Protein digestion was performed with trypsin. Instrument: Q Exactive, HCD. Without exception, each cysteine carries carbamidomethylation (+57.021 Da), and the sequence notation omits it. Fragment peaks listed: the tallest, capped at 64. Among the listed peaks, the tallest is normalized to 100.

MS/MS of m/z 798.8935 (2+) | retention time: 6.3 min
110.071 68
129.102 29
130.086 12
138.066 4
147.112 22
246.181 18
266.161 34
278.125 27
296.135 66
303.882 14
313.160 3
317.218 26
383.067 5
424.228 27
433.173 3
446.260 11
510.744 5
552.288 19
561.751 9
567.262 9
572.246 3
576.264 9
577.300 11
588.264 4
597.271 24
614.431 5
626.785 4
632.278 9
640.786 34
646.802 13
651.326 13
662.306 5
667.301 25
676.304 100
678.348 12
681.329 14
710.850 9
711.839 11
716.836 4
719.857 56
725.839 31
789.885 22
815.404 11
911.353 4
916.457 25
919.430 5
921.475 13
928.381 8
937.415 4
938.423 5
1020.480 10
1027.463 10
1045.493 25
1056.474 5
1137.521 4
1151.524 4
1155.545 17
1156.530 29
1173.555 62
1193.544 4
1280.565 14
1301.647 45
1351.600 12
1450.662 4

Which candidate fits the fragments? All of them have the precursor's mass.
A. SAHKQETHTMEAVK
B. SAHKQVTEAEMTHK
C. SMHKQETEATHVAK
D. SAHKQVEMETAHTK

Answer: A
Totals of matched b and y ions: 28 for A, 11 for B, 6 for C and 11 for D.

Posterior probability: 99%
Assignments: b12²⁺ at 676.304; immonium H at 110.071; b3 at 296.135; y10 at 1173.555; y12²⁺ at 719.857; y11 at 1301.647; HK internal at 266.161; b11²⁺ at 640.786; b13²⁺ at 725.839; y1-H2O at 129.102; y10-NH3 at 1156.530; b4 at 424.228; b3-H2O at 278.125; y3 at 317.218; y8 at 916.457; b12-H2O²⁺ at 667.301; y9 at 1045.493; y1 at 147.112; prec-H2O²⁺ at 789.885; b5 at 552.288; y2 at 246.181; y10-H2O at 1155.545; b6 at 681.329; b11 at 1280.565; y11²⁺ at 651.326; y6 at 678.348; b12 at 1351.600; y1-NH3 at 130.086; y7 at 815.404; y5 at 577.300; y4 at 446.260; b9 at 1020.480; b10²⁺ at 576.264; b11-NH3²⁺ at 632.278; b10-H2O²⁺ at 567.262; y12-H2O²⁺ at 710.850; b9²⁺ at 510.744; b8 at 919.430; b10 at 1151.524; b13-H2O²⁺ at 716.836; b13 at 1450.662; TMEA internal at 433.173